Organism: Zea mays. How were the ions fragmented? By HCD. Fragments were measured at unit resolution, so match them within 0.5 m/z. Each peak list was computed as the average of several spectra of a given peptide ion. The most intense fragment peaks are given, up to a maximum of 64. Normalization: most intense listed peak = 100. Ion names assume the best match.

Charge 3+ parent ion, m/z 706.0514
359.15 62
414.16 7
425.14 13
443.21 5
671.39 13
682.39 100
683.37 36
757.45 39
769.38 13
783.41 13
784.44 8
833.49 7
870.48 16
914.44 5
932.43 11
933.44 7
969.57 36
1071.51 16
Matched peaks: 359.15 is y3; 682.39 is y6; 783.41 is y7; 870.48 is y8; 1071.51 is y10; 414.16 is b5; 769.38 is b10; 932.43 is b11; 914.44 is b11-H2O; 757.45 is b17-H2O²⁺; 683.37 is y6 isotope; 784.44 is y7 isotope; 933.44 is b11 isotope
First choice: LGSGVAAAAAYLSNSTPLIPSR
Posterior probability: 90%
Modifications: none | Calculated monoisotopic mass: 2115.1324 Da | Share of listed intensity explained: 82% | Bond coverage: 8 of 21 | Order taken from the database: L1-V5, S13-N14, P17-I19, P20-R22